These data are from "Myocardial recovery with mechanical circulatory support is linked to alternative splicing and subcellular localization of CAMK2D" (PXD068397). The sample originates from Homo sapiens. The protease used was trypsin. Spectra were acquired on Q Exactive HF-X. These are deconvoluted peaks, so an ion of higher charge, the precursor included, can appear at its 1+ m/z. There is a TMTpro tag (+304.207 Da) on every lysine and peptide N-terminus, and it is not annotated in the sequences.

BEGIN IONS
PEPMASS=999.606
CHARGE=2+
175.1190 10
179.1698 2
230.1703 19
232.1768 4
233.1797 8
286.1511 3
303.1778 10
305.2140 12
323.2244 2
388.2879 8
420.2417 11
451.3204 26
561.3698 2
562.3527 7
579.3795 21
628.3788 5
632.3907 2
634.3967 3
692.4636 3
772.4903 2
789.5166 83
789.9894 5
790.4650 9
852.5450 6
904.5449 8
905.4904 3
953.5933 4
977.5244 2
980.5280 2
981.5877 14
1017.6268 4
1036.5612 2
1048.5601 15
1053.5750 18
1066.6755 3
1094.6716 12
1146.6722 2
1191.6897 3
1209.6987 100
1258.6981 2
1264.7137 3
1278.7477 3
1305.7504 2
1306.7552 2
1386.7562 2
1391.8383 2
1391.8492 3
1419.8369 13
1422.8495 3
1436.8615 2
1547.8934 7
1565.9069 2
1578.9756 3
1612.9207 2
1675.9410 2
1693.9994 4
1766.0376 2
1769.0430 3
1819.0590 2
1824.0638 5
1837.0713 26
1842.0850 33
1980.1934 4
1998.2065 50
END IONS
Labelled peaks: 451.3204 (y1) | 1017.6268 (y7) | 1146.6722 (y8) | 1578.9756 (y9) | 789.9894 (y9 2+) | 420.2417 (b1) | 852.5450 (b2) | 981.5877 (b3) | 1547.8934 (b9) | 953.5933 (a3) | 1998.2065 (precursor) | 305.2140 (tag ion)
Putative peptide: DKEGTPPLTK (confidence 90%)
Modifications: only the fixed ones | Molecular formula: C71[13C]21H155N15[15N]6O26 | Protein's organism: Homo sapiens | Order not shown by the fragments: G4-T9